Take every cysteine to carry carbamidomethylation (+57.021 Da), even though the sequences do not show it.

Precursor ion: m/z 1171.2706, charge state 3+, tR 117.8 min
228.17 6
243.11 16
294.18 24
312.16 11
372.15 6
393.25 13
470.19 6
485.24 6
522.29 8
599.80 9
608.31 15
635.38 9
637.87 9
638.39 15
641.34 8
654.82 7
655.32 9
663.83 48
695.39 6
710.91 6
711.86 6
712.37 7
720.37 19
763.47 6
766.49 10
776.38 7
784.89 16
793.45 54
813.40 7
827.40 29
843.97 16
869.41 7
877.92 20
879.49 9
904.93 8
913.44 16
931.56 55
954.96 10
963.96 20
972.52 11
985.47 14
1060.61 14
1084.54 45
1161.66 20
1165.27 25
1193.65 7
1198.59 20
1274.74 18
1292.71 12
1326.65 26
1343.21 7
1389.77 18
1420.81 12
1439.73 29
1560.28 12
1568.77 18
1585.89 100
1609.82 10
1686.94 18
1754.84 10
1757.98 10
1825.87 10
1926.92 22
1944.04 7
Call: NQELRADGTVNQIEGEATPVN[Deamidated]LTEPAKLEVKF (99%)
PTMs: deamidation on N21; Calculated mass: 3510.7842 Da; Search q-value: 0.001; Order not shown by the fragments: N1-Q2, G8-T9, P19-V20, P25-A26, K31-F32
Matched peaks: y2 +KF at 294.18 | y3 +V at 393.25 | y4 +E at 522.29 | y5 +L at 635.38 | y6 +K at 763.47 | y8 +PA at 931.56 | y9 +E at 1060.61 | y10 +T at 1161.66 | y11 +L at 1274.74 | y11^2 at 637.87 | y12 +N[Deamidated] at 1389.77 | y12^2 at 695.39 | y14 +PV at 1585.89 | y14^2 at 793.45 | y15 +T at 1686.94 | y15^2 at 843.97 | y16 +A at 1757.98 | y16^2 at 879.49 | y18 +GE at 1944.04 | y18^2 at 972.52 | y25^2 at 1343.21 | b2 +NQ at 243.11 | b3 +E at 372.15 | b4 +L at 485.24 | b5 +R at 641.34 | b6 +A at 712.37 | b7 +D at 827.40 | b9 +GT at 985.47 | b10 +V at 1084.54 | b11 +N at 1198.59 | b11^2 at 599.80 | b12 +Q at 1326.65 | b12^2 at 663.83 | b13 +I at 1439.73 | b13^2 at 720.37 | b14 +E at 1568.77 | b14^2 at 784.89 | b15^2 +G at 813.40 | b16 +E at 1754.84 | b16^2 at 877.92 | b17 +A at 1825.87 | b17^2 at 913.44 | b18 +T at 1926.92 | b18^2 at 963.96 | b29^2 at 1560.28 | b30^2 +V at 1609.82 | b12-H2O^2 at 654.82 | b13-NH3^2 at 711.86 | b14-NH3^2 at 776.38 | b16-NH3^2 at 869.41 | b17-NH3^2 at 904.93 | b18-H2O^2 at 954.96 | p-H2O^3 at 1165.27 | int VK at 228.17 | int PVN[Deamidated] at 312.16 | int PAKLEV at 638.39 | b12-H2O^2 M+1 at 655.32

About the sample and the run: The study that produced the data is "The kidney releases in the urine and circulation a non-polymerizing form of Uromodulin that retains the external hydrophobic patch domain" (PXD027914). The sample originates from Homo sapiens. Sample details: method: Orbitrap Fusion Lumos, chymotrypsin digest, EThcD. Enzyme used for proteolysis: chymotrypsin. Precursors were fragmented using HCD.